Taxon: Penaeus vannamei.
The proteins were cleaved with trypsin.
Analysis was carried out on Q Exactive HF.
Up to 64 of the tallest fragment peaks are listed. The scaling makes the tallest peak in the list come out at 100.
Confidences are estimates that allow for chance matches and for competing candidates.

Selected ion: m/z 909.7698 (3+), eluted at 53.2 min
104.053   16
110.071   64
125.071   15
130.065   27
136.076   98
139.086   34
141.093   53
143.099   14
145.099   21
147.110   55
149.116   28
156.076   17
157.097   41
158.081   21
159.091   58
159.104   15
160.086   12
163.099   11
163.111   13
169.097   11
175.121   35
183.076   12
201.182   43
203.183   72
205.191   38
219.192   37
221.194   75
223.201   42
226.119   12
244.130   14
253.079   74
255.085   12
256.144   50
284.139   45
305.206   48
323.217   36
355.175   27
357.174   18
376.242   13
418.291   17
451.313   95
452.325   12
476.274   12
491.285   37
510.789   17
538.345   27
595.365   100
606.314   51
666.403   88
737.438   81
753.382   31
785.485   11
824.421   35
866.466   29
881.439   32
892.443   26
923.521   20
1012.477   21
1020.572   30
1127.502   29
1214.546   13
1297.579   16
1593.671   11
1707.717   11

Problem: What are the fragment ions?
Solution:
immonium M: 104.053
immonium Y: 136.076
immonium W: 159.091
internal PW-CO: 256.144
internal PW: 284.139
internal PWA: 355.175
y1: 451.313
b1: 491.285
y7 2+: 510.789
y2: 538.345
y3: 595.365
b2: 606.314
y4: 666.403
y5: 737.438
b3: 753.382
b4: 824.421
b5: 881.439
y6: 923.521
b6: 1012.477
y7: 1020.572
b7: 1127.502
b8: 1214.546
b9-H2O: 1297.579
b11: 1593.671
b12: 1707.717

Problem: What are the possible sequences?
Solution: (+304.21)-WDFAGMDSTYDNPWAAGSK(+304.21)
Probability correct: 0.99
Other contenders: none

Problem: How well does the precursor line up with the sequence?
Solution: The theoretical m/z is 909.7705, which gives an error of -0.8 ppm.

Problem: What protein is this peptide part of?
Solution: Lipopolysaccharide and beta-1,3-glucan binding protein (C7M84_006196, A0A423TFI6), residues 112 to 130 (not unique: other genes encoding it, 1).